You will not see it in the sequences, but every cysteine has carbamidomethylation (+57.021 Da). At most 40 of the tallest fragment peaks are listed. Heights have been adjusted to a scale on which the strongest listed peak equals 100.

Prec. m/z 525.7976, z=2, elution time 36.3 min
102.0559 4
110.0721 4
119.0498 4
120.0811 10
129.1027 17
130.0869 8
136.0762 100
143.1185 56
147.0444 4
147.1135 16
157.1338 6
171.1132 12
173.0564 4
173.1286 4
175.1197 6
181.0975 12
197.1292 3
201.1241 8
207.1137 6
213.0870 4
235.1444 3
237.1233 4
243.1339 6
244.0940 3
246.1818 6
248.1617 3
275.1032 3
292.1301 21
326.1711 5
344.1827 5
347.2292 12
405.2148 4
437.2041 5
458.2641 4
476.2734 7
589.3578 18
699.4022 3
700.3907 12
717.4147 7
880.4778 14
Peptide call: AVYQLETVK [99%]
Elemental formula: C48H79N11O15
Precursor error: +4.7 ppm
Protein match: Methyltransferase domain-containing protein (HMPREF9195_01823, A0AA87NQE5)
Observed mass: 1049.581 Da
Peak assignments:
imm. Y: 136.0762
a2: 143.1185
int(YQ): 292.1301
y5: 589.3578
y1-H2O: 129.1027
y1: 147.1135
y7: 880.4778
y6-NH3: 700.3907
y3: 347.2292
b2: 171.1132
y1-NH3: 130.0869
int(TV): 201.1241
y6: 717.4147
y4: 476.2734
int(LE): 243.1339
y2: 246.1818
int(LET): 344.1827
int(LET-H2O): 326.1711
int(TV-CO): 173.1286
imm. E: 102.0559
y4-H2O: 458.2641
int(YQL): 405.2148
y6-H2O: 699.4022

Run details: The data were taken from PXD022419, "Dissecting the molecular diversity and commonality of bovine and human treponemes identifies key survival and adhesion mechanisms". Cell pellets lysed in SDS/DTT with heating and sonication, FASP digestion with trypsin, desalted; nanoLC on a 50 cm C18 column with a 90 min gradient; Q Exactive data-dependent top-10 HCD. Experimental condition: material: cell pellet. Digestion was done with trypsin. Instrument | Q Exactive.